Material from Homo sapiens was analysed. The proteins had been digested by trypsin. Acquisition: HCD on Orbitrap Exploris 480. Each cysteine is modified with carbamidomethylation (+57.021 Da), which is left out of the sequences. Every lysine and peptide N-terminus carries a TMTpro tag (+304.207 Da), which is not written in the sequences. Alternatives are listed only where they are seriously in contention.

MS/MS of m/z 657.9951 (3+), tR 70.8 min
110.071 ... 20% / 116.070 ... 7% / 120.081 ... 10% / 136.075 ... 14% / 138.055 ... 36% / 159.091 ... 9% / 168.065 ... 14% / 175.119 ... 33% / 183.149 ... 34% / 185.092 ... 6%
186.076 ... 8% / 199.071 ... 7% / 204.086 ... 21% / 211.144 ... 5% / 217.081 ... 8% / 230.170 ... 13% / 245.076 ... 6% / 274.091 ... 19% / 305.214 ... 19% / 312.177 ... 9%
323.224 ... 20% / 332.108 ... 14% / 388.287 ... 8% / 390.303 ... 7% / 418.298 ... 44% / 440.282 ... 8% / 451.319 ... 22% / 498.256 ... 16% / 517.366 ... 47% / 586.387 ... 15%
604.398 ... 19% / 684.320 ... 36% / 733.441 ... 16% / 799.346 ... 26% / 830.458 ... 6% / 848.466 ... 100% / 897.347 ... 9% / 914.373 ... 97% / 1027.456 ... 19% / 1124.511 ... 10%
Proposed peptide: LVSEDPIN[+0.9840]DGEWHR (0.99)
Modifications: deamidation on N8 | Theoretical neutral mass: 1970.9659 Da | Matched intensity: 75% | Cleavages seen: 12 of 13 | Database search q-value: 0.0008 | From protein: Basement membrane-specific heparan sulfate proteoglycan core protein (HSPG2, P98160) | Species: Homo sapiens | Order taken from the database: G10-E11
Peak labels:
| m/z | ion |
|---|---|
| 848.466 | b5 |
| 914.373 | y7 |
| 517.366 | b2 |
| 418.298 | b1 |
| 684.320 | y5 |
| 183.149 | internal PI-CO |
| 175.119 | y1 |
| 799.346 | y6 |
| 110.071 | immonium H |
| 604.398 | b3 |
| 1027.456 | y8 |
| 305.214 | whole tag |
| 733.441 | b4 |
| 498.256 | y3 |
| 586.387 | b3-H2O |
| 332.108 | internal SED |
| 1124.511 | y9 |
| 897.347 | y7-NH3 |
| 312.177 | y2 |
| 159.091 | immonium W |
| 217.081 | internal SE |
| 199.071 | internal SE-H2O |
| 390.303 | a1 |
| 245.076 | internal ED |
| 830.458 | b5-H2O |
| 211.144 | internal PI |